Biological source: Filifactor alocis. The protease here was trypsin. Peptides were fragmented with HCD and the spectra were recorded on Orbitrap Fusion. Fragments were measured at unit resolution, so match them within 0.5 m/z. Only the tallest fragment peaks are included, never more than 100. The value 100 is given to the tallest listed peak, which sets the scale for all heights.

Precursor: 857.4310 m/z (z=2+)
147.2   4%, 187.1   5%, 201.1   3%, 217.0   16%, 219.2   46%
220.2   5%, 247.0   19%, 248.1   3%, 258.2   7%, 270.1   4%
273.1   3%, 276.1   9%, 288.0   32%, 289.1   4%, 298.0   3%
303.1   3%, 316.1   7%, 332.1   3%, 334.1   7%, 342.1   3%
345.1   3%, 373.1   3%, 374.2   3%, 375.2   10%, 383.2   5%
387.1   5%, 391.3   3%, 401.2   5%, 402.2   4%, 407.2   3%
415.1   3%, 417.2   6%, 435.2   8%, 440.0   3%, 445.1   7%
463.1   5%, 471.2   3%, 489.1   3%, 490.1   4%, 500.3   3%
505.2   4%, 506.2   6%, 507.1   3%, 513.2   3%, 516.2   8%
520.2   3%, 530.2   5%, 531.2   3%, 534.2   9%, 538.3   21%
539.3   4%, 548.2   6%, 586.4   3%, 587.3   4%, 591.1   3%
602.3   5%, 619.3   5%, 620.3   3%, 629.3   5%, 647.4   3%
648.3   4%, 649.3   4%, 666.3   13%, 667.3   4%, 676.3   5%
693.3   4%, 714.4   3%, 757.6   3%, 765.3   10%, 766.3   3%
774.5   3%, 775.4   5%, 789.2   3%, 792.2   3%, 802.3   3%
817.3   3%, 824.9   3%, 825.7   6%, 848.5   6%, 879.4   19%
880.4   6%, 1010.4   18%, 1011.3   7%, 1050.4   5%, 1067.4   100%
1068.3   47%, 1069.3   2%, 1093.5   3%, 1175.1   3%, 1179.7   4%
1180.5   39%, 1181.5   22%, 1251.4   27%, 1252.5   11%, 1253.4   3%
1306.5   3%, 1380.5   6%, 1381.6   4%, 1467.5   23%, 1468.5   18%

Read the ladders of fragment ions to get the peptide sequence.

The uncharged mass of the precursor at m/z 857.4310 (2+) is 1712.847 Da.

y ions read from the C-terminal end; the starting point is water plus a proton (19.018):
y1 147.2: +128.2 = K/Q
y2 276.1: +128.9 = E
y3 375.2: +99.1 = V
y4 538.3: +163.1 = Y
y5 666.3: +128.0 = K/Q
y6 765.3: +99.0 = V
y7 879.4: +114.1 = N
y8 1010.4: +131.0 = M
y9 1067.4: +57.0 = G
y10 1180.5: +113.1 = L/I
y11 1251.4: +70.9 = A
y12 1380.5: +129.1 = E
y13 1467.5: +87.0 = S
How far from the last y ion to MH+? 246.4 = a gap, perhaps D + M, or F + V, or M(+15.99) + V

b series from the N-terminal end, starting value H+ (1.007):
b2 247.0: +246.0 = a gap, perhaps D + M, or F + V, or M(+15.99) + V
b3 334.1: +87.1 = S
b4 463.1: +129.0 = E
b5 534.2: +71.1 = A
b6 647.4: +113.2 = L/I

Together the steps give [246.0]SEALGMNV(K/Q)YVE(K/Q), with each open stretch written as its mass. L is written for L/I.

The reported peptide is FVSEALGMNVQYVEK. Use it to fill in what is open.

FV accounts for the 246.0 gap (calc. 246.137).
Calculated mass 1712.844 Da; observed 1712.847 Da.

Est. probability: 99%
Fragment annotation:
y1 147.2
a2 219.2
b2 247.0
y2-H2O 258.2
y2 276.1
b3-H2O 316.1
b3 334.1
y3 375.2
a4 435.2
b4-H2O 445.1
b4 463.1
a5 506.2
b5-H2O 516.2
y4-H2O 520.2
b5 534.2
y4 538.3
y4 isotope 539.3
a6 619.3
b6-H2O 629.3
b6 647.4
y5-H2O 648.3
y5 666.3
y5 isotope 667.3
a7 676.3
y6 765.3
y6 isotope 766.3
b8-H2O 817.3
y7 879.4
y7 isotope 880.4
y8 1010.4
y8 isotope 1011.3
y9-NH3 1050.4
y9 1067.4
y9 isotope 1068.3
y10 1180.5
y10 isotope 1181.5
y11 1251.4
y11 isotope 1252.5
y12 1380.5
y12 isotope 1381.6
y13 1467.5
y13 isotope 1468.5